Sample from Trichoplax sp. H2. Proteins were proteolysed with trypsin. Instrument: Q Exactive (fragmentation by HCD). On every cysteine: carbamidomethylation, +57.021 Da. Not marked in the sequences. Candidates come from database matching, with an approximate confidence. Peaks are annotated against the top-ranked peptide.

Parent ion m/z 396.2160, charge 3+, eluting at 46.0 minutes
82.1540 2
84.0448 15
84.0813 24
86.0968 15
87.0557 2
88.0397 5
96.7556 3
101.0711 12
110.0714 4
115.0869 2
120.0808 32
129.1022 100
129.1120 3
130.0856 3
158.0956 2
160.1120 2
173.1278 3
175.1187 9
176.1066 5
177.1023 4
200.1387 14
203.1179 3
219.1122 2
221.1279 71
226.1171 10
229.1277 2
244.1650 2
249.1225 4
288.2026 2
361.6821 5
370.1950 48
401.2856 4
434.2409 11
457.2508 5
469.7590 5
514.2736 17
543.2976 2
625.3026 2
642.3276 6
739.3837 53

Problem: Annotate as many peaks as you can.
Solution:
- immonium Q-NH3, 84.0448
- immonium K-NH3, 84.0813
- immonium N, 87.0557
- immonium Q, 101.0711
- immonium F, 120.0808
- immonium R, 129.1120
- y1-NH3, 158.0956
- y1, 175.1187
- int(AK), 200.1387
- int(FA), 219.1122
- a2, 221.1279
- int(PQ), 226.1171
- y4²⁺, 229.1277
- b2, 249.1225
- y7-NH3²⁺, 361.6821
- y7²⁺, 370.1950
- y8²⁺, 434.2409
- y4, 457.2508
- y9²⁺, 469.7590
- y5, 514.2736
- y10²⁺, 543.2976
- y6-NH3, 625.3026
- y6, 642.3276
- y7, 739.3837

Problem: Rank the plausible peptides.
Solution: TFAKPQGPNAR - almost certain, 99%